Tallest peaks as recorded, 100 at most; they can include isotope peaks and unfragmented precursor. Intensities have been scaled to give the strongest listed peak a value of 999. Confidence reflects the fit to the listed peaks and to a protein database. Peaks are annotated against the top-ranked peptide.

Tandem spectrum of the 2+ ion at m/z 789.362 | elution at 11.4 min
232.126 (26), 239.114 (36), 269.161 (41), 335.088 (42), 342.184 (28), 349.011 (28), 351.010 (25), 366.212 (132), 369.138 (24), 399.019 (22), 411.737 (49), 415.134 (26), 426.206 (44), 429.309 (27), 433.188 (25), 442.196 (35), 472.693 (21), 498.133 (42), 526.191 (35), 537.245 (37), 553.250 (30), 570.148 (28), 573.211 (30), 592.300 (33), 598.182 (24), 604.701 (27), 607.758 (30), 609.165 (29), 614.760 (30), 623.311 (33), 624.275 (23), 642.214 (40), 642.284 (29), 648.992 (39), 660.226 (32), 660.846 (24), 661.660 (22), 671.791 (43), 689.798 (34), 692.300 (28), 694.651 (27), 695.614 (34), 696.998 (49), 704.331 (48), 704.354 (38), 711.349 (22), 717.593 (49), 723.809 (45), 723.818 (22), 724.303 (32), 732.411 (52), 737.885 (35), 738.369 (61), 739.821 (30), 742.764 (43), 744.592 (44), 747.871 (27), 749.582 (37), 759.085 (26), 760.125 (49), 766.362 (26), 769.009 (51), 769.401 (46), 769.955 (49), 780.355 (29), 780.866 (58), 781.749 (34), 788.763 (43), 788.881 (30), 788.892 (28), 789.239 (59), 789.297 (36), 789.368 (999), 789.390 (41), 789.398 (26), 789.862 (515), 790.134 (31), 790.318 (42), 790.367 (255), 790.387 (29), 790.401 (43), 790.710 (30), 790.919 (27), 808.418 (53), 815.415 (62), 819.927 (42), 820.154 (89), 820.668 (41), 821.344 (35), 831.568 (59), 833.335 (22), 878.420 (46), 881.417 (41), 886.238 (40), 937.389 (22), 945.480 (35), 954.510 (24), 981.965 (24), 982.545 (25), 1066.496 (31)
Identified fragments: 269.161 -> y2 +HL, 366.212 -> y3 +P, 623.311 -> y6 +EGA, 642.284 -> b6, 723.818 -> b14++, 537.245 -> b5-H2O, 624.275 -> b6-H2O, 937.389 -> b9-H2O, 780.355 -> prec-H2O++
Likeliest peptide: TSQHTSPESEGAPHL
How sure: strong
PTMs: none
Matched intensity: 7%
Protein's organism: Mus musculus
Residues whose order the peaks leave open: T1-S6, P7-S9, E10-A12

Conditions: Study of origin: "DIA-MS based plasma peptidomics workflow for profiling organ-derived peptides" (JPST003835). Species sampled: Mus musculus. The peptides were analyzed without enzymatic digestion. The experiment used timsTOF HT as its mass spectrometer.